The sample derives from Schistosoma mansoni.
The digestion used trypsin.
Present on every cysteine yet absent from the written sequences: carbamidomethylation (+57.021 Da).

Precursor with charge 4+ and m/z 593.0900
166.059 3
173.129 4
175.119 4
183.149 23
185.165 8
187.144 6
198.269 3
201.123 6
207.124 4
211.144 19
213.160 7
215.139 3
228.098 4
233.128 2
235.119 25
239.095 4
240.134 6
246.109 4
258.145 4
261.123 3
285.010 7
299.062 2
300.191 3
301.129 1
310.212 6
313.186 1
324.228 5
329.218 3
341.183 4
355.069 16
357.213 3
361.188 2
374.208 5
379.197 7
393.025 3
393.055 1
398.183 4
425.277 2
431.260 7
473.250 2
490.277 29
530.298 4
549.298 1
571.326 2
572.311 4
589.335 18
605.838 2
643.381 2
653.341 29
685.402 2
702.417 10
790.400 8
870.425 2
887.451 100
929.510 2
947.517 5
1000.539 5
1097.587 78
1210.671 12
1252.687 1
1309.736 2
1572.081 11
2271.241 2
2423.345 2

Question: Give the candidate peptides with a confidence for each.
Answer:
1. SKYPLITGSLVLPIPHYPAFR (confidence 99%)

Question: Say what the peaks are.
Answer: 175.12 [y1] | 490.28 [y4] | 653.34 [y5] | 790.40 [y6] | 887.45 [y7] | 1000.54 [y8] | 1097.59 [y9] | 549.30 [y9^2+] | 1210.67 [y10] | 605.84 [y10^2+] | 1309.74 [y11] | 379.20 [b3] | 589.34 [b5] | 702.42 [b6] | 947.52 [b9] | 685.40 [b13^2+] | 473.25 [y4-NH3] | 870.43 [y7-NH3] | 361.19 [b3-H2O] | 571.33 [b5-H2O] | 572.31 [b5-NH3] | 929.51 [b9-H2O] | 173.13 [int SL-CO] | 183.15 [int PL-CO] | 185.17 [int LV-CO] | 187.14 [int IT-CO] | 201.12 [int SL] | 207.12 [int PH-CO] | 211.14 [int PL] | 213.16 [int LV] | 215.14 [int IT] | 228.10 [int TGS-H2O] | 233.13 [int YP-CO] | 235.12 [int PH] | 240.13 [int GSL-H2O] | 246.11 [int TGS] | 258.15 [int GSL] | 261.12 [int YP] | 300.19 [int SLV] | 301.13 [int HY] | 310.21 [int VLP] | 324.23 [int PLI] | 357.21 [int GSLV] | 374.21 [int YPL] | 398.18 [int PHY] | 425.28 [int PLIT]

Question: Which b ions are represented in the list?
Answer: b3, b5, b6, b9 and b13.

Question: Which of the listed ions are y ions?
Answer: y1, y4, y5, y6, y7, y8, y9, y10 and y11.

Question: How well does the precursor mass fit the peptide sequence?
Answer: Theoretical m/z 593.0900; mass error +0.1 ppm.

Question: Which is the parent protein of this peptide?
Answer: Voltage-dependent anion-selective channel,putative (G4M1U8), residues 130 to 150.